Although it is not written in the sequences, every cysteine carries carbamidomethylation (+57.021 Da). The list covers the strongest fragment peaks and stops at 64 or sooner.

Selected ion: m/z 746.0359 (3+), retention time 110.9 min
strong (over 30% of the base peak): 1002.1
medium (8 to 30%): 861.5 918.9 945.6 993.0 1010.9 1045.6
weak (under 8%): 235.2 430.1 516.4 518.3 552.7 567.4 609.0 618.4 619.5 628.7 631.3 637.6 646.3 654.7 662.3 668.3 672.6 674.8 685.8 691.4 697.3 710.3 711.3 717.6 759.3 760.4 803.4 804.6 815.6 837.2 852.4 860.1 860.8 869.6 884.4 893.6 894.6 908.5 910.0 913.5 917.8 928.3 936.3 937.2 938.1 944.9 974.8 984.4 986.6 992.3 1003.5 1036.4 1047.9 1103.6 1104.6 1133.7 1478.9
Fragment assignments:
mz,ion
235.2,y2+ +SE
631.3,y6+
945.6,y8+ +WK
1103.6,y10+ +TG
917.8,y16++
1010.9,y17++ +W
986.6,b8+
1133.7,b9+ +F
567.4,b9++
803.4,b13++
944.9,b16++ +DPA
637.6,b11-H2O++
1104.6,y10+ 13C
Suggested sequence: SEWN[Deamidated]KLNLFTGWKDPALSE, strong, 85% or SEWNKLN[Deamidated]LFTGWKDPALSE, very weak, 10%
PTMs: deamidation on N4
Molecular formula: C103H150N24O32
Calculated monoisotopic mass: 2235.0848 Da
Share of listed intensity explained: 21%
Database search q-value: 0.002
Protein match: Phosphoglycerate mutase (gpm1, P36623)
Position in protein: 18-36
Organism: Schizosaccharomyces pombe
Order not fixed by the main ion series: S1-E2, N4-L8, T10-G11, W12-K13, D14-A16, S18-E19

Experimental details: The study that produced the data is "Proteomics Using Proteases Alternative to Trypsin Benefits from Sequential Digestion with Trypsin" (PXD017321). The biological material was derived from Schizosaccharomyces pombe OY26. Cells lysed in RIPA with protease inhibitors, short in-gel run on 4-12% Bis-Tris gel, reduction/alkylation, in-gel digestion (AspN or GluC, 16 h), C18 StageTip desalting; nanoLC C18 110 min gradient, Orbitrap Elite, top-20 CID in ion trap. Experimental condition: strain: oy26; material: whole cell lysate; extract: in-gel digest with GluC. Cleaved with Glu-C. Measured on LTQ Orbitrap Elite (CID). Fragment masses are of low resolution, good to about 0.5 m/z.